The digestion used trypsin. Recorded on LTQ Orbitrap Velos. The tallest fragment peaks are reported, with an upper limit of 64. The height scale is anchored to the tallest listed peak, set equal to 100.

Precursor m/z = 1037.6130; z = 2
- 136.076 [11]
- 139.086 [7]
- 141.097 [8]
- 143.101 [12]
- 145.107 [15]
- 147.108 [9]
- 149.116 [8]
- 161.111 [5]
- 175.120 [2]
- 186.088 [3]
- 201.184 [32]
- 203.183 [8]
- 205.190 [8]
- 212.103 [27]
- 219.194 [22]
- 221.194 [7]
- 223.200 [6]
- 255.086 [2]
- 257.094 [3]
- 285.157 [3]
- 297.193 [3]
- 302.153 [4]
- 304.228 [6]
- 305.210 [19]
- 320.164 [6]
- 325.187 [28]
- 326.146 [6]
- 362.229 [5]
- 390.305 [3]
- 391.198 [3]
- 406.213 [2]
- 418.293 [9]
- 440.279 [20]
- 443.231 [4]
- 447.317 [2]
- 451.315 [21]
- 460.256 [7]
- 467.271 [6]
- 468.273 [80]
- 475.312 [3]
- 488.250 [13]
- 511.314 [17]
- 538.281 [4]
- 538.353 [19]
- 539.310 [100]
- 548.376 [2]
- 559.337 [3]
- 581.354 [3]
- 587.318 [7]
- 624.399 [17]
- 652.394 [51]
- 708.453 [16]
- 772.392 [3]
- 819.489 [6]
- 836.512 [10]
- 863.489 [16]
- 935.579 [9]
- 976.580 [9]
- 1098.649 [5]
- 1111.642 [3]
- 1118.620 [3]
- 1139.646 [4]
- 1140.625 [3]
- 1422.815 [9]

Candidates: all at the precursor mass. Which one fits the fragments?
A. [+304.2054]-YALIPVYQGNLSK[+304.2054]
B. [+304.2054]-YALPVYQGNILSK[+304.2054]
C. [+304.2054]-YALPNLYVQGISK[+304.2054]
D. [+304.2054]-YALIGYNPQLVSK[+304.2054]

Answer: C
Count of matched b and y ions: 6 for A, 8 for B, 13 for C and 6 for D.

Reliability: near certain
Annotated peaks: 136.08: Imm-Y; 186.09: int. QG; 212.10: int. PN; 285.16: int. VQG; 305.21: intact tag; 325.19: int. LPN; 391.20: int. NLY; 440.28: a1; 451.32: y1; 468.27: b1; 488.25: int. PNLY; 511.31: a2; 538.35: y2; 539.31: b2; 587.32: int. PNLYV; 624.40: a3; 652.39: b3; 708.45: y4; 819.49: y5-NH3; 836.51: y5; 863.49: b5; 935.58: y6; 976.58: b6; 1098.65: y7; 1111.64: a7; 1139.65: b7; 1422.82: y10